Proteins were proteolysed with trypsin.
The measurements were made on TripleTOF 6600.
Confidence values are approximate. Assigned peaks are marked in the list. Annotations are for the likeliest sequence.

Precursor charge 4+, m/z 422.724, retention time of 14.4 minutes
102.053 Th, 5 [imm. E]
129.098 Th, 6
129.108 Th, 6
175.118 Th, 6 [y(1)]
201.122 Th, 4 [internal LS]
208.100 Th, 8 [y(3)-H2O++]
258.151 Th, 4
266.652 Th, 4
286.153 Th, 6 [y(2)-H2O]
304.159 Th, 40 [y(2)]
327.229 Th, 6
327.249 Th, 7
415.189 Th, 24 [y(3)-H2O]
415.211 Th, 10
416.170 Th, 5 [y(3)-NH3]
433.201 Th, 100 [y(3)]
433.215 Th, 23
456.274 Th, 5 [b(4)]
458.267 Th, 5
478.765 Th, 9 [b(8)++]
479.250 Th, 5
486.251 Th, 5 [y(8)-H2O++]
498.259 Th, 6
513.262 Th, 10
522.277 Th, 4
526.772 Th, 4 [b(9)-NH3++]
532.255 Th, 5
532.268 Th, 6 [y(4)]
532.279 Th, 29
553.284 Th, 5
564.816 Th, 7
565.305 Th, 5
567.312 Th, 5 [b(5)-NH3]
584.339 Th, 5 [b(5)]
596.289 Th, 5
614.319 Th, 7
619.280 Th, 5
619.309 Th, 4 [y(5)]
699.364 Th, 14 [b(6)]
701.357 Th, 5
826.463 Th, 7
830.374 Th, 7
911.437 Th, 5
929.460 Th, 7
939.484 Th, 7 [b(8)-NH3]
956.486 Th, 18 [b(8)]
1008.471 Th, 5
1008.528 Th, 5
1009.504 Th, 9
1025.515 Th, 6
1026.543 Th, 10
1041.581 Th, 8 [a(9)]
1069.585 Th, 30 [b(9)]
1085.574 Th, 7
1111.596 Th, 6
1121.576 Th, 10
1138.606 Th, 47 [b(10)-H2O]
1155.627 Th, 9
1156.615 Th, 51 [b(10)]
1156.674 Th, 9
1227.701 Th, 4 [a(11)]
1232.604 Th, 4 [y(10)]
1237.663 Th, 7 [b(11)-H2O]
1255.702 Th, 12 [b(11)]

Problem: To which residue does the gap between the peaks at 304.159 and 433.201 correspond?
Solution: Spacing 129.042 -> glutamate (E), residue mass 129.043.

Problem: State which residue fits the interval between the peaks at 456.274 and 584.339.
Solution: The gap equals 128.065 and corresponds to glutamine (Q), which has a residue mass of 128.059.

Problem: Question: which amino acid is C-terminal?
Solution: Arginine, written R.

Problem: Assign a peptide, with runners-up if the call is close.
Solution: KVVEQDKELSVEER [99%]

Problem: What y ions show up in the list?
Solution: y1, y2, y3, y4, y5 and y10.

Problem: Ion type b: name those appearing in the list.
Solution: b4, b5, b6, b8, b9, b10 and b11.

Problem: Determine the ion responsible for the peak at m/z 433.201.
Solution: The ion y(3) gives the peak at m/z 433.201; it corresponds to the last 3 residues (EER), charge 1+.